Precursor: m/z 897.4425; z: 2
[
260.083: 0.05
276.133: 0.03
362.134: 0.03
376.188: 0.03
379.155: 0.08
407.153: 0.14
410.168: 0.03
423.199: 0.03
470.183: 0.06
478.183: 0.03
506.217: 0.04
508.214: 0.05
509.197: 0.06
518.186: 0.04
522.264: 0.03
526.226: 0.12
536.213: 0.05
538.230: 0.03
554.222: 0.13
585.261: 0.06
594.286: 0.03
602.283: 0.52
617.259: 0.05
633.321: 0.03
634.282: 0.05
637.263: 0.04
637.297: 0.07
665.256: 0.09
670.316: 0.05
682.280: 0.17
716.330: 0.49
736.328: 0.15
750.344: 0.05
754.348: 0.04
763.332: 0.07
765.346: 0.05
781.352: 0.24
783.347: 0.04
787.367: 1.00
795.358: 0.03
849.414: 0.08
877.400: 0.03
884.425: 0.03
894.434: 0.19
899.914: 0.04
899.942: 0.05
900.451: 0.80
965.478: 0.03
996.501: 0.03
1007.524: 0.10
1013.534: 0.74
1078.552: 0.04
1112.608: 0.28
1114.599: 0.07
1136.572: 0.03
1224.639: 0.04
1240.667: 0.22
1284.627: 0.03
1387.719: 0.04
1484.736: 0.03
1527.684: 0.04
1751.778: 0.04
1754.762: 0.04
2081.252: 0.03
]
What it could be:
1) GSDFFQVLLANPEGSGR | almost certain, 99%
Theoretical neutral mass: 1792.8744 Da
Matched intensity: 77%
Bond coverage: 10 of 16
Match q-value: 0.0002
Protein: Transmembrane and coiled-coil domain-containing protein 2 (Tmco2, P0C1V4)
Residues: 98-114
Neutral mass: 1792.870 Da
Explained peaks: 376.188 (y4), 602.283 (y6), 716.330 (y7), 787.367 (y8), 900.451 (y9), 1013.534 (y10), 1112.608 (y11), 1240.667 (y12), 1387.719 (y13), 260.083 (b3), 407.153 (b4), 554.222 (b5), 682.280 (b6), 781.352 (b7), 894.434 (b8), 1007.524 (b9), 1078.552 (b10), 585.261 (y6-NH3), 996.501 (y10-NH3), 536.213 (b5-H2O), 665.256 (b6-NH3), 763.332 (b7-H2O), 877.400 (b8-NH3), 526.226 (a5), 276.133 (int FQ), 410.168 (int DFF), 423.199 (int FFQ), 538.230 (int DFFQ)

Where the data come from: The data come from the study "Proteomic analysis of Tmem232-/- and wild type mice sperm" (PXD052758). Species sampled: Mus musculus. The sample: material: sperm from caudal epididymis; time: 8 weeks old; multiplexed genotypes: Tmem232 knockout and wild type. Cleavage enzyme: trypsin. The measurements were made on timsTOF Pro. These are deconvoluted peaks, so an ion of higher charge, the precursor included, can appear at its 1+ m/z.